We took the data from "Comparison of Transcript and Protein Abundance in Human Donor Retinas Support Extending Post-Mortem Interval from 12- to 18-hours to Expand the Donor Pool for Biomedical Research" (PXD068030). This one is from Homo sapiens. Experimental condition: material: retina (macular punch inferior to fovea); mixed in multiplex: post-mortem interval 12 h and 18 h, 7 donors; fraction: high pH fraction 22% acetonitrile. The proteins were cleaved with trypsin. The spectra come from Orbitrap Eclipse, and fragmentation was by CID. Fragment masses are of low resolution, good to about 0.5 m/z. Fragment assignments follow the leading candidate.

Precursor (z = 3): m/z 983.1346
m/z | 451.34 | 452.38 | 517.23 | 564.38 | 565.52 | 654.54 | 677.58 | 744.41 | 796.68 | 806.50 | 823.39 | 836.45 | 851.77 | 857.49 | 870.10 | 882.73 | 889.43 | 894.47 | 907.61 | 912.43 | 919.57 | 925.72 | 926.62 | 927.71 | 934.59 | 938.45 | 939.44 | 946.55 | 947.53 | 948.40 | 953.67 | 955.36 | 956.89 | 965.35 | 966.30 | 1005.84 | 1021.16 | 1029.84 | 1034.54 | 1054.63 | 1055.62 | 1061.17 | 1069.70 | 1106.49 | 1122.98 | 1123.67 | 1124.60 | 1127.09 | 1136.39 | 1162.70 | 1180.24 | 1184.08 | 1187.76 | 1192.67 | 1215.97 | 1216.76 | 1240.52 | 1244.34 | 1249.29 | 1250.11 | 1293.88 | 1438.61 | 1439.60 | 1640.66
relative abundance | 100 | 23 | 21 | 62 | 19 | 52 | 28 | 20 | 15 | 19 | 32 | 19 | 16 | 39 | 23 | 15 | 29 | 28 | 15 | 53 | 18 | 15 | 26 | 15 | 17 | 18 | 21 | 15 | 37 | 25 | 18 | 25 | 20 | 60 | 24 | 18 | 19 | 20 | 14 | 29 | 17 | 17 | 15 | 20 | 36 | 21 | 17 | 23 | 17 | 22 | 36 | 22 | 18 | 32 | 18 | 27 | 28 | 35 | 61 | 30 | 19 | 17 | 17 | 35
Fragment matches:
y(1)	451.34
y(2)	564.38
b(22)++	1249.29
y(9)++	654.54
b(17)++	947.53
y(16)++	1122.98
b(14)	1640.66
b(21)++	1192.67
y(6)	1054.63
b(8)	889.43
y(3)	677.58
b(20)-H2O++	1127.09
y(1) 13C	452.38
b(5)	517.23
y(4)	806.50
b(18)++ or y(15)-H2O++	1021.16
y(2) 13C	565.52
y(17)++	1187.76
b(17)-H2O++	938.45
y(6) 13C	1055.62
b(12)	1438.61
b(12) 13C	1439.60
y(5)	907.61
Best candidate: [Acetyl]-MTGNAGEWC[Carbamidomethyl]LM[Oxidation]ESDPGVFTELIK[TMTpro] - almost certain
Molecular formula: C122[13C]7H200N28[15N]2O42S3
Error: +1.5 ppm
Intensity explained: 43%
Bond coverage: 12 of 22
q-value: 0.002
Protein match: Ubiquitin carboxyl-terminal hydrolase isozyme L5 (UCHL5, Q9Y5K5)
Organism: Homo sapiens
Neutral mass: 2946.382 Da